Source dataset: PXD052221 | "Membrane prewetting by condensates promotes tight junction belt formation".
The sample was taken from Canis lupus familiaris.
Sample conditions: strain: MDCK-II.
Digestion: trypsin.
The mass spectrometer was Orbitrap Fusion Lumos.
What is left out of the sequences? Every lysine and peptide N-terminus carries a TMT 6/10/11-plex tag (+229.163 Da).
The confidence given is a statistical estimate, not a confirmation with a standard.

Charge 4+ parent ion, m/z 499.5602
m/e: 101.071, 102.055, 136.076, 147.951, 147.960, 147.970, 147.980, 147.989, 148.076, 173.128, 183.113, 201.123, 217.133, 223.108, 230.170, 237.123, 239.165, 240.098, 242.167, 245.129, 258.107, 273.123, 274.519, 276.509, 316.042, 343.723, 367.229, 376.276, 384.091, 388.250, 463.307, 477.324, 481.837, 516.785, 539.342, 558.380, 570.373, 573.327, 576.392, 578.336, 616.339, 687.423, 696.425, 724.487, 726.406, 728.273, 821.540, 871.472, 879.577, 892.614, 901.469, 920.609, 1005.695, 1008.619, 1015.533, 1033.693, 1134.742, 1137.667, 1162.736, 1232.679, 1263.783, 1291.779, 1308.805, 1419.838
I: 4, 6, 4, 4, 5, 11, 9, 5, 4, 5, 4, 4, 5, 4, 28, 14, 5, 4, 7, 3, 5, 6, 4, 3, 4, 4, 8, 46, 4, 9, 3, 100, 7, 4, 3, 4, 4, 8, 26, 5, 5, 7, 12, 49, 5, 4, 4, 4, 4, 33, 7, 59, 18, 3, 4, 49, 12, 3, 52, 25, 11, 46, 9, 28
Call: HKPVLEEQVTK (confidence 0.99)
Modified residues: only the fixed ones
Chemical formula: C82[13C]12H158N19[15N]3O24
Monoisotopic mass: 1994.2133 Da
Share of listed intensity explained: 76%
Cleavages seen: 10 of 10
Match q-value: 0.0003
Order not shown by the fragments: none
Annotated peaks:
  101.071 imm Q
  102.055 imm E
  173.128 int VT-CO
  183.113 int VT-H2O
  201.123 int VT
  230.170 tag ion
  239.165 y2^2
  240.098 int EQ-H2O
  242.167 b2^3
  258.107 int EQ
  274.519 b3^3
  343.723 y4-H2O^2
  367.229 b1
  376.276 y1
  388.250 b6^3
  477.324 y2
  558.380 y3-H2O
  576.392 y3
  687.423 y4-NH3
  724.487 b2
  821.540 b3
  892.614 a4
  920.609 b4
  1005.695 a5
  1033.693 b5
  1134.742 a6
  1162.736 b6
  1263.783 a7
  1291.779 b7
  1419.838 b8